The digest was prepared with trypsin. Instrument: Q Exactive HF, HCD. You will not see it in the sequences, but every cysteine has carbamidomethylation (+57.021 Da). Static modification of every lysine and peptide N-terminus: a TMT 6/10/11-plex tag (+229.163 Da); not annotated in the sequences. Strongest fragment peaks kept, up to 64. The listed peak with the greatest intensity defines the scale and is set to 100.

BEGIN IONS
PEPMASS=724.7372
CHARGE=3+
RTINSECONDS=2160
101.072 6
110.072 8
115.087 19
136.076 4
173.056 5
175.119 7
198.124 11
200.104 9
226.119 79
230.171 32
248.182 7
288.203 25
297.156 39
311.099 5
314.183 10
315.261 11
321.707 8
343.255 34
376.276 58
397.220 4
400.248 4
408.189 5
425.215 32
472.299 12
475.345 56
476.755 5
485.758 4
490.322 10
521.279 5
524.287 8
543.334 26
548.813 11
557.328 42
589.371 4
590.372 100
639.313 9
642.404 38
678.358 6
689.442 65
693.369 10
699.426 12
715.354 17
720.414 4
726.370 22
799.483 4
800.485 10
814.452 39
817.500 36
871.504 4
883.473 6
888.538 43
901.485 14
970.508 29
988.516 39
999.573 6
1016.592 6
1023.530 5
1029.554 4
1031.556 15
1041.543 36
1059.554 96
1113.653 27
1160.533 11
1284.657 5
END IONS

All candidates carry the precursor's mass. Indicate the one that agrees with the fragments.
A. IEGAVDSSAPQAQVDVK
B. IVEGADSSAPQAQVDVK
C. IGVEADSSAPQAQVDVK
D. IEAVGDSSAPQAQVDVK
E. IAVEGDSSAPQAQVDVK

D fits best. Counting the matched b and y ions gives 17 for A, 16 for B, 16 for C, 19 for D and 17 for E.

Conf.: 99%
Marked peaks: imm(Q) at 101.072; GD internal at 173.056; PQ-CO internal at 198.124; QA internal at 200.104; PQ internal at 226.119; intact tag at 230.171; APQ internal at 297.156; a1+ at 315.261; b1+ at 343.255; y1+ at 376.276; y5-H2O++ at 400.248; PQAQ internal at 425.215; b2+ at 472.299; y2+ at 475.345; PQAQV internal at 524.287; b3+ at 543.334; y8-NH3++ at 548.813; y8++ at 557.328; y3+ at 590.372; PQAQVD internal at 639.313; b4+ at 642.404; y4+ at 689.442; b5+ at 699.426; y5-H2O+ at 799.483; b6+ at 814.452; y5+ at 817.500; y6-NH3+ at 871.504; b7-H2O+ at 883.473; y6+ at 888.538; b7+ at 901.485; b8-H2O+ at 970.508; b8+ at 988.516; y7-NH3+ at 999.573; y7+ at 1016.592; a9+ at 1031.556; b9-H2O+ at 1041.543; b9+ at 1059.554; y8+ at 1113.653; b11+ at 1284.657